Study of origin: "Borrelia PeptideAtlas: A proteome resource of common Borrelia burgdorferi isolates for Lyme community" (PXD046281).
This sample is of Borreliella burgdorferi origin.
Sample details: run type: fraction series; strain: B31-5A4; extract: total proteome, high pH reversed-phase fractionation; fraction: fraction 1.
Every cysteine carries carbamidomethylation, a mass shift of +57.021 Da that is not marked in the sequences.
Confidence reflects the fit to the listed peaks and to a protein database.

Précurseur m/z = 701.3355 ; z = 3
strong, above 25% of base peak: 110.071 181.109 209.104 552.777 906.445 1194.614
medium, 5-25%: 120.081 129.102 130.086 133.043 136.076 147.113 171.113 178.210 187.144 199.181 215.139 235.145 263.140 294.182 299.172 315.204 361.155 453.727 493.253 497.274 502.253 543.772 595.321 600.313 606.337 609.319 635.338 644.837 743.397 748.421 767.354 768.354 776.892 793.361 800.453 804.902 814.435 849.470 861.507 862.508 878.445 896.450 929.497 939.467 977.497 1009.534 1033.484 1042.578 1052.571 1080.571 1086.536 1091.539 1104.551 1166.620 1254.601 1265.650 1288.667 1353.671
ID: VYACGPTVYNYAHIGNFR
Reliability: very high, 99%
Competing matches: none found
PTMs: only the fixed ones
Elemental formula: C96H136N26O26S
Mass error: +0.3 ppm
Bond coverage: 10 of 17
Precursor neutral mass: 2100.985 Da
Order taken from the database: V1-Y2, A3-C4, G5-T7, G15-R18
Matched peaks: 493.253: y4; 606.337: y5; 743.397: y6; 814.435: y7; 977.497: y8; 1091.539: y9; 1254.601: y10; 1353.671: y11; 804.902: y14²⁺; 263.140: b2; 235.145: a2; 110.071: imm H; 120.081: imm F; 133.043: imm C(cam); 136.076: imm Y